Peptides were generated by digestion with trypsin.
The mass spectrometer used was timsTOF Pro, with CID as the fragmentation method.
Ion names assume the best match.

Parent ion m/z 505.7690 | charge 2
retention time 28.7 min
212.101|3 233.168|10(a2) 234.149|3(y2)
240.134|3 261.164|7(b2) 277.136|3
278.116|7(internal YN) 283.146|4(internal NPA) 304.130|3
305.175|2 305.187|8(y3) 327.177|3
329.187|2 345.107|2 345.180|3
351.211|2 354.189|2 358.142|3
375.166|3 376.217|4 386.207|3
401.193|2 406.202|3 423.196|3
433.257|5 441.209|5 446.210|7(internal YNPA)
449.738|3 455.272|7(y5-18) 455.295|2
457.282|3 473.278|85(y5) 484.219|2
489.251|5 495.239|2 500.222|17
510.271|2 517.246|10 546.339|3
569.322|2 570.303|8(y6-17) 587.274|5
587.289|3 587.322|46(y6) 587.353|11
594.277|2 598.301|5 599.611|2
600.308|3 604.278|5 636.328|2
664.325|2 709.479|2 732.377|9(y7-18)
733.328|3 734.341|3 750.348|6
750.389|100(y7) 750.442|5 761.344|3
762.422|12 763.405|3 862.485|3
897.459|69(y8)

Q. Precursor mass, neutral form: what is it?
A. By the relation M = (m/z − 1.00728) × 2, M is 1009.523 Da.

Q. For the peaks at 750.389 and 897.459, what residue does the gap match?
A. A gap of 147.070 fits phenylalanine (F), residue mass 147.068.

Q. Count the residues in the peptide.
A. Peptide length = 9 residues.

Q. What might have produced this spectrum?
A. LFYNPAASK 99%

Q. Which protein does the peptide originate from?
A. Protein POST-ILLUMINATION CHLOROPHYLL FLUORESCENCE INCREASE, chloroplastic (PIFI, Q9LVZ5), residues 95 to 103; number of other genes with the same peptide: 2.